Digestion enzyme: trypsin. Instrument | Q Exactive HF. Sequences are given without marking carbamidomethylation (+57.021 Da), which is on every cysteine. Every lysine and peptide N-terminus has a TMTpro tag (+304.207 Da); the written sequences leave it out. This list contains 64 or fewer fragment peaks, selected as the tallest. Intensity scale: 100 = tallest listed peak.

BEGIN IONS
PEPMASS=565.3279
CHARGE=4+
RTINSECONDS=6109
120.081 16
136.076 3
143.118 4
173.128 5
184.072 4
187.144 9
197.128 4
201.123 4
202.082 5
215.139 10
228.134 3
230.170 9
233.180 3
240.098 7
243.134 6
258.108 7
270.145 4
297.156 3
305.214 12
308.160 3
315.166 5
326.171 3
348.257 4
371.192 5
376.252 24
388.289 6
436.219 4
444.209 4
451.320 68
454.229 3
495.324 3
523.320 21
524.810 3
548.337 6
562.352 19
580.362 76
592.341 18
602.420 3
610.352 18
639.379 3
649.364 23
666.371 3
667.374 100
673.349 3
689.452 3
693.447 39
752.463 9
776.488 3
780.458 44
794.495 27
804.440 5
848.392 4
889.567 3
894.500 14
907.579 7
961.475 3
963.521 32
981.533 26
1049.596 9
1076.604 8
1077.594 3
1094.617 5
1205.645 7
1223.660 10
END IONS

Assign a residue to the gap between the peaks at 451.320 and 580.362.
Difference 129.042, in line with glutamate (E) (residue mass 129.043).

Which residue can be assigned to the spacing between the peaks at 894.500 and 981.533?
The spacing comes out at 87.033. That corresponds to serine (S), residue mass 87.032.

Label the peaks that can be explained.
667.374: b4
580.362: y2
451.320: y1
780.458: b5
693.447: y3
963.521: b7-H2O
794.495: y4
981.533: b7
376.252: b1
649.364: b4-H2O
523.320: b2
562.352: y2-H2O
610.352: b3
592.341: b3-H2O
120.081: imm F
894.500: b6
305.214: tag ion
215.139: internal-LT
1223.660: b9
187.144: internal-LT-CO
752.463: a5
1076.604: b8-H2O
240.098: internal-EQ-H2O
258.108: internal-EQ
1205.645: b9-H2O
907.579: y5
243.134: internal-LE
371.192: internal-LEQ
202.082: internal-NS
1094.617: b8
315.166: internal-LNS
173.128: internal-SL-CO
197.128: internal-LT-H2O
201.123: internal-SL
348.257: a1
444.209: internal-NSLE
184.072: internal-NS-H2O
776.488: y4-H2O
1077.594: b8-NH3
639.379: y8^2
495.324: a2
889.567: y5-H2O
297.156: internal-LNS-H2O
228.134: internal-LN

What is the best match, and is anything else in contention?
1) AFSGLNSLEQLTLEK 0.99